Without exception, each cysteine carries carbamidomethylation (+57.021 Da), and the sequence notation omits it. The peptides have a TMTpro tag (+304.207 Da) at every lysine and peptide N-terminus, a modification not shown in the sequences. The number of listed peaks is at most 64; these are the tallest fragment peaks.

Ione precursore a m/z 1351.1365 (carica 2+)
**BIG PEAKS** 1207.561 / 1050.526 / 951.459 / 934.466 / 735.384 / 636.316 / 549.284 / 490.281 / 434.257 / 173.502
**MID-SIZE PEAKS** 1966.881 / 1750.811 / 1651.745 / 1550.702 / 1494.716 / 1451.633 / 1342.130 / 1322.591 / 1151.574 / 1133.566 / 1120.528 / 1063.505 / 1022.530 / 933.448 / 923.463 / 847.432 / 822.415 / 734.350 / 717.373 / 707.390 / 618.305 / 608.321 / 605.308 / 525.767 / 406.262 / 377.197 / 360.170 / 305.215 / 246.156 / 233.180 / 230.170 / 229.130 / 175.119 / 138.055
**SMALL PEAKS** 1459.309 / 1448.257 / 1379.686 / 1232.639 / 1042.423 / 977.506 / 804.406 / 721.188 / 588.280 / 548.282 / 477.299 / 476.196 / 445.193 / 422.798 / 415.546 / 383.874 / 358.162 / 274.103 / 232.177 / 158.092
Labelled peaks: y1+ (175.119) | y2+ (246.156) | y3+ (377.197) | y4+ (490.281) | y5+ (605.308) | y6+ (734.350) | y7+ (847.432) | y8+ (934.466) | y9+ (1063.505) | y10+ (1120.528) | y11+ (1207.561) | y12+ (1322.591) | y13+ (1451.633) | y14+ (1550.702) | y15+ (1651.745) | y16+ (1750.811) | y18+ (1966.881) | b1+ (434.257) | b2+ (549.284) | b3+ (636.316) | b4+ (735.384) | b5+ (822.415) | b6+ (951.459) | b7+ (1050.526) | b8+ (1151.574) | b10+ (1379.686) | b11+ (1494.716) | y1-NH3+ (158.092) | y2-NH3+ (229.130) | y3-NH3+ (360.170) | y5-NH3+ (588.280) | b3-H2O+ (618.305) | b4-H2O+ (717.373) | b5-H2O+ (804.406) | b6-H2O+ (933.448) | b8-H2O+ (1133.566) | b9-H2O+ (1232.639) | a1+ (406.262) | a3+ (608.321) | a4+ (707.390) | a6+ (923.463) | a7+ (1022.530) | precursor-H2O++ (1342.130) | int(SGE) (274.103) | int(LED) (358.162) | int(TVED) (445.193) | whole tag (305.215)
Peptide matches:
#1 EDSVSEVTVEDSGESLEDLMAR - 99%
Modifications: only the fixed ones; Molecular formula: C104[13C]7H182N26[15N]2O47S; Theoretical neutral mass: 2700.2608 Da; Precursor error: -0.9 ppm; Matched intensity: 87%; Bond coverage: 21 of 21; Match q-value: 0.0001

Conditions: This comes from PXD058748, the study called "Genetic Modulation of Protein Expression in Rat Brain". Species sampled: Rattus norvegicus. Sample details: material: whole brain. The proteins underwent trypsin digestion. Data were collected with HCD fragmentation on Orbitrap Fusion.